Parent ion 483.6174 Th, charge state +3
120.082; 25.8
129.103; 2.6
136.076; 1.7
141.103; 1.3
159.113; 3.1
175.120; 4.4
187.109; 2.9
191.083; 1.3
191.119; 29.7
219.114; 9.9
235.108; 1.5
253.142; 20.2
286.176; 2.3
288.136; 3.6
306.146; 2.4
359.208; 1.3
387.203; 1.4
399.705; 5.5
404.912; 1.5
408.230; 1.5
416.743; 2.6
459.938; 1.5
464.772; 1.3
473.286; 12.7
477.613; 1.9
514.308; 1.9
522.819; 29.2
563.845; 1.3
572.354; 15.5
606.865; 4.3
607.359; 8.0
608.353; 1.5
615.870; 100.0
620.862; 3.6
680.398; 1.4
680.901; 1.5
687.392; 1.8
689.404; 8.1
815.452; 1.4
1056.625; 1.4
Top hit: AFSVVIQASKSRR (confidence 0.99)
Modified residues: none | Chemical formula: C63H109N21O18 | Theoretical neutral mass: 1447.8259 Da | Precursor neutral mass: 1447.830 Da | Order taken from the database: Q7-R12
Fragment assignments: 615.870 -> y(11)(2+) | 191.119 -> a(2) | 522.819 -> y(9)(2+) | 120.082 -> Imm-F | 572.354 -> y(10)(2+) | 473.286 -> y(8)(2+) | 219.114 -> b(2) | 689.404 -> y(12)(2+) | 607.359 -> y(11)-17(2+) | 175.120 -> y(1) | 606.865 -> y(11)-18(2+) | 288.136 -> b(3)-18 | 159.113 -> SV-28 internal | 187.109 -> SV internal | 416.743 -> y(7)(2+) | 306.146 -> b(3) | 286.176 -> SVV internal | 477.613 -> prec-18(3+) | 514.308 -> y(9)-17(2+) | 687.392 -> y(6)-17 | 459.938 -> y(12)(3+) | 680.901 -> y(12)-18(2+)+i | 235.108 -> FS internal | 408.230 -> y(7)-17(2+) | 680.398 -> y(12)-18(2+) | 387.203 -> b(4)-18 | 815.452 -> y(7)-17 | 563.845 -> y(10)-17(2+) | 464.772 -> y(8)-17(2+)

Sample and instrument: The sample material stems from Homo sapiens. Proteolysis was carried out with trypsin. Fragmentation type: HCD.